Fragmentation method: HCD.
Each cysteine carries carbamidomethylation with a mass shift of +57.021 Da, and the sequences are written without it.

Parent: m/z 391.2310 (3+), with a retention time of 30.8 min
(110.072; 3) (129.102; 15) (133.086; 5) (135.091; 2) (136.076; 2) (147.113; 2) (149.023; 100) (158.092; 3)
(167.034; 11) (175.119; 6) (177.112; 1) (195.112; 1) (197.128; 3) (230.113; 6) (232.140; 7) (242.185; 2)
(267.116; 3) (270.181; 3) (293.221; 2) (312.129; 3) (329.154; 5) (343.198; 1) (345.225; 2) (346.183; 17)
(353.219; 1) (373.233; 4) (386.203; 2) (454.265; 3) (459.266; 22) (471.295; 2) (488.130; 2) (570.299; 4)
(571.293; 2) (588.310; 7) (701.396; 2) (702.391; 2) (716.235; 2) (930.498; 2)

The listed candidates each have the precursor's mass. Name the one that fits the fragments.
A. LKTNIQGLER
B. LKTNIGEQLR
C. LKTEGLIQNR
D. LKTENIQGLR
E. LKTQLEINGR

LKTQLEINGR, listed as E. Match counts for b and y ions: 3 for A, 3 for B, 3 for C, 4 for D and 9 for E.

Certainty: 0.99
Annotation: 158.09 (y1-NH3), 175.12 (y1), 232.14 (y2), 242.19 (b2), 329.15 (y3-NH3), 343.20 (int TQL), 346.18 (y3), 454.27 (b4-NH3), 459.27 (y4), 471.30 (b4), 570.30 (y5-H2O), 588.31 (y5), 701.40 (y6), 930.50 (y8)